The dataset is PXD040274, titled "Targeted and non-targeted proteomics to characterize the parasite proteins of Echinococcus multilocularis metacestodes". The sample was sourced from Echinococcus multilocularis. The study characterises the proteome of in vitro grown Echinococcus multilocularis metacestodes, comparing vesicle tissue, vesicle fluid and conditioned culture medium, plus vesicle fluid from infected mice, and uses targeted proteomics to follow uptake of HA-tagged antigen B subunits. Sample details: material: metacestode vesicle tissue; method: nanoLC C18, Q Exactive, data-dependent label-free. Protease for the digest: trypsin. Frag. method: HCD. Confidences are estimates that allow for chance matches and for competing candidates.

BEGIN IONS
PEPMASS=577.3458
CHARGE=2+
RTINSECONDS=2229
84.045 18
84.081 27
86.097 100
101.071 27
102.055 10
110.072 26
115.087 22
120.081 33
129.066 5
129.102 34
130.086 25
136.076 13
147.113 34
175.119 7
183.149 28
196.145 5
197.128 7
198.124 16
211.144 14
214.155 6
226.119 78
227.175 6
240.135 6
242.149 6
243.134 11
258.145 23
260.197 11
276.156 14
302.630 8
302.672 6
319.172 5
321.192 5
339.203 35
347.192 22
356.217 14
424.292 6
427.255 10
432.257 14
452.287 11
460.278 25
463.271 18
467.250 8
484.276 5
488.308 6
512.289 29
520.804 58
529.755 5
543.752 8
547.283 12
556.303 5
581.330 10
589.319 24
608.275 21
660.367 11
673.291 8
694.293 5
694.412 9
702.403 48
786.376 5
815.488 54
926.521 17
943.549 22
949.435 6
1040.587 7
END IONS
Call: LPQILELAEK
Assignment confidence: 99%
Modified residues: none
Elemental formula: C53H92N12O16
Theoretical neutral mass: 1152.6754 Da
Error: +1.4 ppm
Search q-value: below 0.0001
Species: Echinococcus multilocularis
Peak assignments: [(86.097, "immonium L/I"), (226.119, "PQ internal"), (520.804, "y9 2+"), (815.488, "y7"), (702.403, "y6"), (339.203, "b3"), (147.113, "y1"), (129.102, "y1-H2O"), (512.289, "y9-NH3 2+"), (183.149, "a2"), (84.081, "immonium K-NH3"), (101.071, "immonium Q"), (130.086, "y1-NH3"), (460.278, "y4"), (589.319, "y5"), (258.145, "y2-H2O"), (943.549, "y8"), (347.192, "y3"), (84.045, "immonium E-H2O"), (463.271, "y8-H2O 2+"), (926.521, "y8-NH3"), (198.124, "PQ-CO internal"), (211.144, "b2"), (276.156, "y2"), (356.217, "ILE internal"), (452.287, "b4"), (243.134, "LE internal"), (427.255, "LELA internal"), (102.055, "immonium E"), (581.330, "PQILE internal"), (694.412, "b6"), (227.175, "IL internal"), (242.149, "QI internal"), (424.292, "a4"), (214.155, "QI-CO internal"), (484.276, "QILE internal"), (321.192, "b3-H2O")]
Probably mixed in: QSVHSGDVFILDLGSR, charge 3, m/z 577.30; its peaks: y1 175.119, y3 319.172, y4 432.257, y5 547.283, y6 660.367